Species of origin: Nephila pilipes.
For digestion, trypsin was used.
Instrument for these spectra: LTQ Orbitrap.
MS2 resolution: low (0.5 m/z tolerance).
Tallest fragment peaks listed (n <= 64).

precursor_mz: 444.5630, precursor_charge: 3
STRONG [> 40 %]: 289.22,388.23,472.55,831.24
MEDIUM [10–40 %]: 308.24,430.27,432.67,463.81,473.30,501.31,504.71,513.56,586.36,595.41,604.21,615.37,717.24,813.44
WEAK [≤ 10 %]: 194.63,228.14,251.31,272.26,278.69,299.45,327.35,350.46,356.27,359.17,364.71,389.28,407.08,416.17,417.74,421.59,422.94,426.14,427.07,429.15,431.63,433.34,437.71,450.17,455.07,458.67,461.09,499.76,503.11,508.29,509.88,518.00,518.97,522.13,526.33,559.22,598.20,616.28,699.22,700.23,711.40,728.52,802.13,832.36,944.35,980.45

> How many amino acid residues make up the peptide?
Peptide length = 12 residues.

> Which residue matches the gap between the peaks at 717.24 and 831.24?
The two peaks differ by 114.00; this matches asparagine (N), residue mass 114.04.

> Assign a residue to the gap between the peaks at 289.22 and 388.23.
For a gap of 99.01, the match is valine (V), with residue mass 99.07.

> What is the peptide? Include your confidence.
1. AASNEMLNLVNR, confident, 99%

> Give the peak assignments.
388.23 [y3], 472.55 [b9 2+], 831.24 [b8], 289.22 [y2], 615.37 [y5], 513.56 [b10-H2O 2+], 604.21 [b6], 501.31 [y4], 463.81 [b9-H2O 2+], 430.27 [y7 2+], 308.24 [y5 2+], 717.24 [b7], 813.44 [b8-H2O], 595.41 [y10 2+], 586.36 [y10-H2O 2+ or b6-H2O], 944.35 [b9], 522.13 [b10 2+], 416.17 [b8 2+], 359.17 [b7 2+], 364.71 [y6 2+], 728.52 [y6], 832.36 [b8 isotope], 389.28 [y3 isotope], 251.31 [y4 2+], 194.63 [y3 2+], 616.28 [y5 isotope]